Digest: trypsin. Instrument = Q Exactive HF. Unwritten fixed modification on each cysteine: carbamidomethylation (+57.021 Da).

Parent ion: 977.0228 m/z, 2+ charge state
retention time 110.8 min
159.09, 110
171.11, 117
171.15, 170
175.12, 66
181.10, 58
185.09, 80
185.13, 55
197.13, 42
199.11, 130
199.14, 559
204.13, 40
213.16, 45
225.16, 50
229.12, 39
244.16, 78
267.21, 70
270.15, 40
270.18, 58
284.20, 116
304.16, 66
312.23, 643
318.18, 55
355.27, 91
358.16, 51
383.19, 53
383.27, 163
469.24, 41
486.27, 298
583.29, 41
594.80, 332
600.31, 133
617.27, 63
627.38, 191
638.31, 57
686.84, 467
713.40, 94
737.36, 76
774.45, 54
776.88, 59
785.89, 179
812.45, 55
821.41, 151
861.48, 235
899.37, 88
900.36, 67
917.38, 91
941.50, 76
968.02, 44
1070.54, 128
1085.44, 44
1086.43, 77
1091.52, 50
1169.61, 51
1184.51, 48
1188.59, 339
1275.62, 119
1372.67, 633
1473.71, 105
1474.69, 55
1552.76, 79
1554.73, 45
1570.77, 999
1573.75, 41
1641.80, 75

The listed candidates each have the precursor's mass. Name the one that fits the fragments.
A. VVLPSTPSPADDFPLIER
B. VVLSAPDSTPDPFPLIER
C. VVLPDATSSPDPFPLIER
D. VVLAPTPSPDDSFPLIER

D fits best. Totals of matched b and y ions: 8 for A, 8 for B, 8 for C and 20 for D.

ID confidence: 99%
Fragment assignments: {"int(PT-CO)": 171.11, "a2": 171.15, "y1": 175.12, "int(PT-H2O)": 181.10, "int(PS)": 185.09, "int(LA)": 185.13, "int(PT)": 199.11, "b2": 199.14, "int(VL)": 213.16, "int(APT)": 270.15, "int(VLA)": 284.20, "y2": 304.16, "b3": 312.23, "a4": 355.27, "int(PTPS)": 383.19, "b4": 383.27, "y10++": 594.80, "y5": 627.38, "y11++": 638.31, "y12++": 686.84, "y13++": 737.36, "y6": 774.45, "y14-H2O++": 776.88, "y14++": 785.89, "y15++": 821.41, "y7": 861.48, "p-H2O++": 968.02, "y10": 1188.59, "y11": 1275.62, "y12": 1372.67, "y13": 1473.71, "y14-H2O": 1552.76, "y14": 1570.77, "y15": 1641.80}